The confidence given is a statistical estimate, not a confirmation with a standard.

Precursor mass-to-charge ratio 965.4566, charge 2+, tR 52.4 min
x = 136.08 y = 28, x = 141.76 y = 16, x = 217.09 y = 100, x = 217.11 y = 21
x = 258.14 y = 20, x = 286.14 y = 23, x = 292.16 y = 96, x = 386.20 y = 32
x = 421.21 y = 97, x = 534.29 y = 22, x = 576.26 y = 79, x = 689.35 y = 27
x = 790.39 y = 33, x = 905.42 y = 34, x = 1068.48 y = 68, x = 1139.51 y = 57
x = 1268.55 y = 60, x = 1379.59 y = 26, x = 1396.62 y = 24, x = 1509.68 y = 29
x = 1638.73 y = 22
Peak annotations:
576.26	y5
689.35	y6 +L
790.39	y7 +T
905.42	y8 +D
1068.48	y9 +Y
1139.51	y10 +A
1268.55	y11 +E
1396.62	y12 +Q
1509.68	y13 +I
1638.73	y14 +E
292.16	b2 +YK
421.21	b3 +E
534.29	b4 +I
258.14	y2-NH3
386.20	y3-H2O
1379.59	y12-NH3
286.14	internal-LGD
136.08	imm(Y)
Best hit: YKEIQEAYDTLGDEQK, 0.99
Mods: none; Elemental formula: C84H128N20O32; Monoisotopic mass: 1928.9004 Da; Matched intensity: 85%; Cleavages seen: 10 of 15; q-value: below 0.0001; Source protein: Chaperone protein DnaJ (dnaJ, Q8DWH2); Taxon: Streptococcus mutans; Measured neutral mass: 1928.899 Da

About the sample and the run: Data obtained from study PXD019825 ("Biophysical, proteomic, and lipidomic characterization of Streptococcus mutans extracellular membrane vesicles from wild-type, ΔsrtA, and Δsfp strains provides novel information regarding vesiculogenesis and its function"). Species of origin: Streptococcus mutans serotype C. Sample details: material: cytoplasmic membrane; medium: Terleckyj defined medium; genotype: srtA deletion. Digested with trypsin. The peptides were measured on Q Exactive HF.